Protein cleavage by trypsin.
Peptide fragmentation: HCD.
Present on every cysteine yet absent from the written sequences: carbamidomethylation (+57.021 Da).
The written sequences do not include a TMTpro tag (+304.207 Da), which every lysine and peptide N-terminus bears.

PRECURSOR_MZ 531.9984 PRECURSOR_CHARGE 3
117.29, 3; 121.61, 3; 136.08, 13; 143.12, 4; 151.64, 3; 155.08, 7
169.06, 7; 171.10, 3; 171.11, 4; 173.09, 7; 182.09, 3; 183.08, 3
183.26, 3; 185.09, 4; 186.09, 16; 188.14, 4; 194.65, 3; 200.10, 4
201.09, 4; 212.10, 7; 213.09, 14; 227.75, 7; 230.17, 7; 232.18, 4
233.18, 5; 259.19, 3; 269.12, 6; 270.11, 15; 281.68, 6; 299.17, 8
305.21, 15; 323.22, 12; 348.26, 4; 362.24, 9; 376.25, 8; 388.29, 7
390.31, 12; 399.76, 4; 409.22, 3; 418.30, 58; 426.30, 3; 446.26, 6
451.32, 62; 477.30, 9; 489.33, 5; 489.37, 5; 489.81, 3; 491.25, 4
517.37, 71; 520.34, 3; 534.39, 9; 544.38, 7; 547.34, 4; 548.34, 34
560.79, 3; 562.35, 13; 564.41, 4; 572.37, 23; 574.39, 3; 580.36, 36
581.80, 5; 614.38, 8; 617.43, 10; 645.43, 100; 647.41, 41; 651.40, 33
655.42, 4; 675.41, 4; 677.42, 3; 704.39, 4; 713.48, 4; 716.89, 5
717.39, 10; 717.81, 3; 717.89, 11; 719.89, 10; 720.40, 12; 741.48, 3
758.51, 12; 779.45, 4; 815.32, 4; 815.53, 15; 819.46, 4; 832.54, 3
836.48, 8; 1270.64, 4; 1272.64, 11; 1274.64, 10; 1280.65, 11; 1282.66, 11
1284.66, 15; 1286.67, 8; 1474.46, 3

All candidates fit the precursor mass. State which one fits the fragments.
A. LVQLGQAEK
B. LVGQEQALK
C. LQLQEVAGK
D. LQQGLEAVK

A
Matched b and y ions stand at 10 for A, 5 for B, 2 for C and 2 for D.

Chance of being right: 99%
Labelled peaks: 645.43: b3, 517.37: b2, 451.32: y1, 418.30: b1, 580.36: y2, 651.40: y3, 186.09: internal GQ, 815.53: b5, 305.21: cleaved tag, 562.35: y2-H2O, 390.31: a1, 758.51: b4, 617.43: a3, 836.48: y5, 299.17: internal QLG, 173.09: internal AE-CO, 281.68: y2-H2O++, 489.37: a2, 171.11: internal LG, 201.09: internal AE, 200.10: internal QA, 779.45: y4, 143.12: internal LG-CO, 819.46: y5-NH3, 183.08: internal AE-H2O, 741.48: b4-NH3